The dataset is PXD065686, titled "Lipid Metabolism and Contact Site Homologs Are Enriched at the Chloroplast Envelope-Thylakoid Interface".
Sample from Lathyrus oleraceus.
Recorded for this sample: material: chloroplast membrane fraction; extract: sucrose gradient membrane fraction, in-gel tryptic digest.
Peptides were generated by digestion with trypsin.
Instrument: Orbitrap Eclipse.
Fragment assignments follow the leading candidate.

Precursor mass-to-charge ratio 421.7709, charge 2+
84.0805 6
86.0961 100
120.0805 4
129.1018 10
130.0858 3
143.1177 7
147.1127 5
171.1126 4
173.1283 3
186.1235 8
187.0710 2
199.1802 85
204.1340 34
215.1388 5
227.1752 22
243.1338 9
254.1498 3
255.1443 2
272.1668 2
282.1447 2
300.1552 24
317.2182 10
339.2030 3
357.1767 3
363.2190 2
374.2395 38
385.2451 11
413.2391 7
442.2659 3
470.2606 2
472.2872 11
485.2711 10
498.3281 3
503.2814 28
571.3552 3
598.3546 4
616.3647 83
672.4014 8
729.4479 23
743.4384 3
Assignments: [(147.1127, "y1 +K"), (204.1340, "y2 +G"), (317.2182, "y3 +L"), (374.2395, "y4 +G"), (503.2814, "y5 +E"), (616.3647, "y6 +L"), (729.4479, "y7 +L"), (227.1752, "b2 +LL"), (129.1018, "y1-H2O"), (130.0858, "y1-NH3"), (186.1235, "y2-H2O"), (485.2711, "y5-H2O"), (598.3546, "y6-H2O"), (199.1802, "a2"), (143.1177, "internal GL-CO"), (171.1126, "internal GL"), (187.0710, "internal EG"), (215.1388, "internal LE-CO"), (243.1338, "internal LE"), (282.1447, "internal LEG-H2O"), (300.1552, "internal LEG"), (357.1767, "internal EGLG"), (413.2391, "internal LLEG"), (84.0805, "imm. K-NH3"), (86.0961, "imm. L/I")]
Top hit: LLLEGLGK
Confidence: 99%
Modifications: none; Molecular formula: C39H71N9O11; Cleavages seen: 7 of 7; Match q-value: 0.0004; Organism: Pisum sativum; Precursor neutral mass: 841.527 Da; Order not shown by the fragments: none